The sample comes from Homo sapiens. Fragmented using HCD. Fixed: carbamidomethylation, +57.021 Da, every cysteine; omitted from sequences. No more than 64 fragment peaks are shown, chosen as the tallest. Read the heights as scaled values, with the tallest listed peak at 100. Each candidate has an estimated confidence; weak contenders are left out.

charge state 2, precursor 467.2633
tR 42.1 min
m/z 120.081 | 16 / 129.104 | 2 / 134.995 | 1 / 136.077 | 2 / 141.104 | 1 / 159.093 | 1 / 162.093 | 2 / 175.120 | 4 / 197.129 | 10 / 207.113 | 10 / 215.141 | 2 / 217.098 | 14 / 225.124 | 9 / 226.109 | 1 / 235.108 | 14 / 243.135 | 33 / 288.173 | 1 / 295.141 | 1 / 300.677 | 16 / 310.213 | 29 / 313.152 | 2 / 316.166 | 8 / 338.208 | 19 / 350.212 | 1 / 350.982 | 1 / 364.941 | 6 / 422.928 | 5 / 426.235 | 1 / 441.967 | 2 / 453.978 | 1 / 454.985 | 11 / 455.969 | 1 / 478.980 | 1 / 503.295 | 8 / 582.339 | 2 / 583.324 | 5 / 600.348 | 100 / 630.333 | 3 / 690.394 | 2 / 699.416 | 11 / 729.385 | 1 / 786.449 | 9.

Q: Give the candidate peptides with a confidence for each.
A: FSVPSQLR
Certainty: firm

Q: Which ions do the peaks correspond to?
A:
175.120 → y1
503.295 → y4
600.348 → y5
300.677 → y5²⁺
699.416 → y6
350.212 → y6²⁺
786.449 → y7
235.108 → b2
582.339 → y5-H2O
583.324 → y5-NH3
217.098 → b2-H2O
316.166 → b3-H2O
207.113 → a2
197.129 → int. VP
295.141 → int. PSQ-H2O
313.152 → int. PSQ
426.235 → int. PSQL
120.081 → Imm-F

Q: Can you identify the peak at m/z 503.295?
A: The peak at m/z 503.295 comes from y4, that is, the last 4 residues (SQLR), charge 1+.

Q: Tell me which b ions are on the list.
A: b2.